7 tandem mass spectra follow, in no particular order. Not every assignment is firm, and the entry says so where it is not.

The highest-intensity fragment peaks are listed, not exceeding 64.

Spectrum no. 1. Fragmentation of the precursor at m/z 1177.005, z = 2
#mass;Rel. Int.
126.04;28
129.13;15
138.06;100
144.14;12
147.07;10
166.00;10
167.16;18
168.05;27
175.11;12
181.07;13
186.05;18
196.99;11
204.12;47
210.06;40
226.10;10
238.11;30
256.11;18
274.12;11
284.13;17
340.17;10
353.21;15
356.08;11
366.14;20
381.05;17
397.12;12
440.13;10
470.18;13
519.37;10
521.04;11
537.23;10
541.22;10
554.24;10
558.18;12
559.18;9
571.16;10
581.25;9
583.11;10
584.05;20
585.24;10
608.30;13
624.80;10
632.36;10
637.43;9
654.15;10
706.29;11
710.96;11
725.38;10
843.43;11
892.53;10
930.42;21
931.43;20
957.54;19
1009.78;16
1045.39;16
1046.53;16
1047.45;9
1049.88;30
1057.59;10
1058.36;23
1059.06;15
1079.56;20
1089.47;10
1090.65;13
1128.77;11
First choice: GTPPWS(ph)DGLTTDDSERPQEGK
Confidence in the match: uncertain, 60%
Not ruled out: GTPPWSDGLTT(ph)DDSERPQEGK - outside chance, 15%; GT(ph)PPWSDGLTTDDSERPQEGK - outside chance, 10%; GTPPWSDGLT(ph)TDDSERPQEGK - outside chance, 10%
The doubt is over which residue is modified.
Peak assignments for the first candidate:
y1-H2O 129.13
y1 147.07
y2 204.12
b3-H2O 238.11
b3 256.11
b4 353.21
y5-NH3 541.22
y5 558.18
b6-H3PO4 608.30
b6 706.29
y7 843.43
y8 930.42
y9 1045.39

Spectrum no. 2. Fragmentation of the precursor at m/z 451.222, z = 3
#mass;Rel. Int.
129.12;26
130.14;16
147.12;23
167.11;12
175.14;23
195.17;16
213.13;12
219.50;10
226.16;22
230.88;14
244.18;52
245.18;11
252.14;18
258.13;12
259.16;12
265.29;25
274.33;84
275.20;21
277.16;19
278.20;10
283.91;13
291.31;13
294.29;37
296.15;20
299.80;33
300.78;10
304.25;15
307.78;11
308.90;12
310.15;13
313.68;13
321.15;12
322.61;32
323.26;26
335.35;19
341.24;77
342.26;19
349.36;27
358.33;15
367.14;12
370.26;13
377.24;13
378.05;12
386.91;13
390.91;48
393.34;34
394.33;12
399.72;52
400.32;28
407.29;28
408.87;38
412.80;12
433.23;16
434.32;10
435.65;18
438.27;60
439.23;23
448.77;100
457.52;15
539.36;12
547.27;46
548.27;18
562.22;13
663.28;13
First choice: HRPSS(ph)PATPPPK
Confidence in the match: uncertain, 60%
Not ruled out: HRPS(ph)SPATPPPK - outside chance, 30%
The doubt is over which residue is modified.
Peak assignments for the first candidate:
y1-H2O 129.12
y1 147.12
y2-H2O 226.16
y2 244.18
b5-H3PO4++ 274.33
b2-NH3 277.16
b2 294.29
b6-H3PO4++ 322.61
y3 341.24
b7-H3PO4++ 358.33
b7++ 407.29
b8-H3PO4++ 408.87
y4 438.27
y4 13C 439.23
b8-H2O++ 448.77
y5 539.36
b5-H3PO4 547.27
b5-H3PO4 13C 548.27

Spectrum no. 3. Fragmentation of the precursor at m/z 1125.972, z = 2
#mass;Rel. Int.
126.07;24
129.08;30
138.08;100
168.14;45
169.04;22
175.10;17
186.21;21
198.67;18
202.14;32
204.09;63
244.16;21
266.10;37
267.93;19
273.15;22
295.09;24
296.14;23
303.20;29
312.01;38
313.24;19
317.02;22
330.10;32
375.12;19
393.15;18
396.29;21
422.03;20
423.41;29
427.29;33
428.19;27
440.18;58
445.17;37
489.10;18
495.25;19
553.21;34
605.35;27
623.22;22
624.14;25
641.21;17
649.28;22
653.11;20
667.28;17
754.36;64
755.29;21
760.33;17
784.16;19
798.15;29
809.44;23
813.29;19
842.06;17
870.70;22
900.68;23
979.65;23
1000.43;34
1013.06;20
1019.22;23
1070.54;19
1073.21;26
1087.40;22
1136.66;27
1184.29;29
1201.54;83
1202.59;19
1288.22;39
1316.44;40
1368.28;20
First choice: NSQDIT(ph)PVDNSMDSNIHQR
Confidence in the match: secure, 99%
Peak assignments:
y1 175.10
b2 202.14
y2 303.20
b3-H2O 312.01
b3 330.10
y3 440.18
b4 445.17
y4 553.21
b6-H3PO4 641.21
y5-H2O 649.28
y5 667.28
y6 754.36
y6 13C 755.29
y8 1000.43
y9 1087.40
y10 1201.54
y10 13C 1202.59
y11 1316.44

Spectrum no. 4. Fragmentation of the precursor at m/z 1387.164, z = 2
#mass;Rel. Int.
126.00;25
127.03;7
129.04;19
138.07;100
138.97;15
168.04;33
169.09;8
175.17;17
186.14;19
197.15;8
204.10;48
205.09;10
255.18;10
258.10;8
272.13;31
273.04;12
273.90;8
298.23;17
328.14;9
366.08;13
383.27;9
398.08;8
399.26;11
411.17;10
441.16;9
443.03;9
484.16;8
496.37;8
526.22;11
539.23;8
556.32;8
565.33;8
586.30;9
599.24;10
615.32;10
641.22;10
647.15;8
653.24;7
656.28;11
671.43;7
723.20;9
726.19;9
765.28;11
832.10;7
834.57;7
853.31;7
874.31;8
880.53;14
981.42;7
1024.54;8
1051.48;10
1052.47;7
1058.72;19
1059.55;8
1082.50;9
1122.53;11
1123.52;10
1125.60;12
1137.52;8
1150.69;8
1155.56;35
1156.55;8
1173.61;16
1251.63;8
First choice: SPLLSASHSGNVTPTAPPYLQESS(ph)PR
Confidence in the match: favoured, 80%
Not ruled out: SPLLSASHSGNVTPTAPPYLQES(ph)SPR - outside chance, 15%
The doubt is over which residue is modified.
Peak assignments for the first candidate:
y1 175.17
y2-NH3 255.18
y2 272.13
b3 298.23
a4 383.27
b4 411.17
y4 526.22
b7 656.28
y6-H2O or a8 765.28
b9 880.53
b11 1051.48
b11 13C 1052.47
y9-H3PO4 1058.72
a12 1122.53
b12 1150.69
y10-H3PO4 1155.56
b13 1251.63

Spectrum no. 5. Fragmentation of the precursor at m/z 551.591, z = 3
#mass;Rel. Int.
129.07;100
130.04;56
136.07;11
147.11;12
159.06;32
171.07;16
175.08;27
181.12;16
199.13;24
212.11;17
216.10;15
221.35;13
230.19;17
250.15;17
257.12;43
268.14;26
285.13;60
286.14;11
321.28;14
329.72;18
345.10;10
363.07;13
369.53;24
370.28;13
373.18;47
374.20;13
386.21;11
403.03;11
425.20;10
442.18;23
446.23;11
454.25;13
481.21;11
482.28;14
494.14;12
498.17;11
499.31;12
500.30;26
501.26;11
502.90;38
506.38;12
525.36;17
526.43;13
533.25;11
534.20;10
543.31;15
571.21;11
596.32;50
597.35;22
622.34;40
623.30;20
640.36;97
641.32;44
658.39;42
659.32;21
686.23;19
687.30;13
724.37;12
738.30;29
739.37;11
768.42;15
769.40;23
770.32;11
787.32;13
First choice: HFTNWTKPTSPT(ph)R
Confidence in the match: uncertain, 50%
Not ruled out: HFTNWTKPTS(ph)PTR - uncertain, 45%
The doubt is over which residue is modified.
Peak assignments for the first candidate:
imm(W) 159.06
y1 175.08
a2 257.12
b2 285.13
b3 386.21
y4-H3PO4 442.18
b4 500.30
b4 13C 501.26
y5-H3PO4 543.31
b11-H2O++ or y6-H3PO4 640.36
b5 686.23
y6 738.30
y6 13C 739.37
y7-H3PO4 768.42
b6 787.32

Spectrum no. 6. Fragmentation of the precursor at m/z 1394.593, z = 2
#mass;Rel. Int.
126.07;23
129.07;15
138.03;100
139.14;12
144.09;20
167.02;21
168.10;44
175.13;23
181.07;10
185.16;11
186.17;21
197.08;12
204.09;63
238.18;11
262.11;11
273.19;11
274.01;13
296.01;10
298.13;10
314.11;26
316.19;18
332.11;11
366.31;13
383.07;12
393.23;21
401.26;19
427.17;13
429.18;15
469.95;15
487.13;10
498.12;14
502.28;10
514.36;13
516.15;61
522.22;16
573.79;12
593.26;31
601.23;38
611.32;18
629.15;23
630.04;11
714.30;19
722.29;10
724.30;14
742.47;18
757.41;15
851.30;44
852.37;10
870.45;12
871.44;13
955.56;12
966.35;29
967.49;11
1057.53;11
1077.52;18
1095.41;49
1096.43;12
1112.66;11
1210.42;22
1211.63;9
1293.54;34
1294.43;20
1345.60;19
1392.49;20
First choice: KLPSESDLLEGEVT(ph)DEDEEAEMSR
Confidence in the match: secure, 99%
Peak assignments:
y1 175.13
y2 262.11
y3 393.23
y4 522.22
y5 593.26
y6 722.29
b7 757.41
y7 851.30
b8 870.45
a9 955.56
y8 966.35
y8 13C 967.49
y9 1095.41
y9 13C 1096.43
b10 1112.66
y10 1210.42
y11-H3PO4 1293.54
y11-H3PO4 13C 1294.43
precursor-H3PO4++ 1345.60
y12-H3PO4 1392.49

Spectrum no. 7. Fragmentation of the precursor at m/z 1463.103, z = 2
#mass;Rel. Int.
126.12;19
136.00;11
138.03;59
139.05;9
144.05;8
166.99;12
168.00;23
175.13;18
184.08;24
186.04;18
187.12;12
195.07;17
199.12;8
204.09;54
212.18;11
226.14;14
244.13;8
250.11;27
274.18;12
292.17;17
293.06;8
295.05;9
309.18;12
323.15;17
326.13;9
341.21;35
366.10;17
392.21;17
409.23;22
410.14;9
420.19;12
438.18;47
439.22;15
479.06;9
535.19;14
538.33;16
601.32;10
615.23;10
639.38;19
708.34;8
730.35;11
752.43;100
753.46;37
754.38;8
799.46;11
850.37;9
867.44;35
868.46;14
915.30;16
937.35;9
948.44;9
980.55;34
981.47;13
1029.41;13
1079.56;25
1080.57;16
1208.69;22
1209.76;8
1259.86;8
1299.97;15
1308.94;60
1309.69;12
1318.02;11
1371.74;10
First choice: NPPPQDYESDDES(ph)YEVLDLTEYAR
Confidence in the match: uncertain, 55%
Not ruled out: NPPPQDYES(ph)DDESYEVLDLTEYAR - outside chance, 35%; NPPPQDY(ph)ESDDESYEVLDLTEYAR - outside chance, 5%
The doubt is over which residue is modified.
Peak assignments for the first candidate:
imm(Y) 136.00
y1 175.13
a2 184.08
b2-NH3 195.07
b2 212.18
b3-NH3 292.17
b3 309.18
y3-NH3 392.21
y3 409.23
y3 13C 410.14
y4 538.33
y5 639.38
y6 752.43
y6 13C 753.46
y7-NH3 850.37
y7 867.44
y7 13C 868.46
y8 980.55
y8 13C 981.47
y9 1079.56
y9 13C 1080.57
y10 1208.69
y10 13C 1209.76
y21-H3PO4++ 1259.86
y21++ or y22-H3PO4++ 1308.94
y11 1371.74

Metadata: The analysed material came from Mus musculus. The instrument in this experiment was Orbitrap Fusion Lumos. The fragment scans are low resolution (about ±0.5 m/z).